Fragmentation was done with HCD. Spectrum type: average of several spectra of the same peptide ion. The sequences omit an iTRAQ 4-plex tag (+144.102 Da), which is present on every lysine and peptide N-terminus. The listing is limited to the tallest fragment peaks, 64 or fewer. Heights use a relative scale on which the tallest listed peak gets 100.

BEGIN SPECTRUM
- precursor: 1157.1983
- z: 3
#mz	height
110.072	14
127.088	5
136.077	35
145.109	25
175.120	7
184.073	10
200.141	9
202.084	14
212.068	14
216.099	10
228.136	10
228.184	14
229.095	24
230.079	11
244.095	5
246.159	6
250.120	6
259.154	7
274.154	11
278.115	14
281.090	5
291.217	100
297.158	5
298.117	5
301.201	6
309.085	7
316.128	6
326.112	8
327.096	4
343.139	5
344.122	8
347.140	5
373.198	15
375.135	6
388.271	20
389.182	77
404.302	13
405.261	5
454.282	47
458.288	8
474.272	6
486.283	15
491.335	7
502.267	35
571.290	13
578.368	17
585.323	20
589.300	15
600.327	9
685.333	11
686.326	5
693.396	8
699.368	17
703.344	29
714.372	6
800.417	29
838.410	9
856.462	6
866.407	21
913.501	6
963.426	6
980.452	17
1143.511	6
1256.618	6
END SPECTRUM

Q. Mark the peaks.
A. 136.077 imm(Y); 145.109 tag ion; 184.073 internal-SN-H2O; 200.141 internal-NI-CO; 202.084 internal-SN; 216.099 internal-TN; 228.136 internal-NI; 229.095 internal-NN; 230.079 internal-DN; 246.159 a1; 250.120 internal-NY-CO; 274.154 b1; 278.115 internal-NY; 291.217 y1; 298.117 internal-NNS-H2O; 316.128 internal-NNS; 343.139 internal-NNN; 344.122 internal-DNN; 347.140 internal-TNM; 389.182 b2; 454.282 y2; 474.272 a3; 502.267 b3; 585.323 y3; 589.300 b4; 685.333 b5-H2O; 686.326 b5-H2O M+1; 699.368 y4; 703.344 b5; 800.417 y5; 838.410 a6; 866.407 b6; 913.501 y6; 963.426 b7-NH3; 980.452 b7; 1143.511 b8; 1256.618 y9

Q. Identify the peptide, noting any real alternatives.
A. EDISNYNYNNNNNSNISVDNNITNMYK
P(correct): 99%